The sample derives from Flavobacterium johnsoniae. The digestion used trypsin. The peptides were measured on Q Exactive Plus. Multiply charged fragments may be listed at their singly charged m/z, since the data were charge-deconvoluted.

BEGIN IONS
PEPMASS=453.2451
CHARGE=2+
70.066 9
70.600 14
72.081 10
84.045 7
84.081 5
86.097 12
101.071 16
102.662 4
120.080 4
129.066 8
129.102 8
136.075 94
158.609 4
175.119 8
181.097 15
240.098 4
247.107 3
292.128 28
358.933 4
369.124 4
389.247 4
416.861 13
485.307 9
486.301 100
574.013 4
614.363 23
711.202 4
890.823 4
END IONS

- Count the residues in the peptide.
  Peptide length = 8 residues.

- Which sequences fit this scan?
  GAYQPTLR
Assignment confidence: firm
Not ruled out: none close

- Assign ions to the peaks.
  70.066 is Imm-P | 84.045 is Imm-Q-NH3 | 86.097 is Imm-L/I | 101.071 is a2 | 129.066 is b2 | 136.075 is Imm-Y | 175.119 is y1 | 292.128 is b3 | 389.247 is y3 | 486.301 is y4 | 614.363 is y5

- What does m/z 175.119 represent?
  m/z 175.119 is identified as y1, representing the last residue (R), charge 1+.

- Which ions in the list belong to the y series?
  y1, y3, y4 and y5.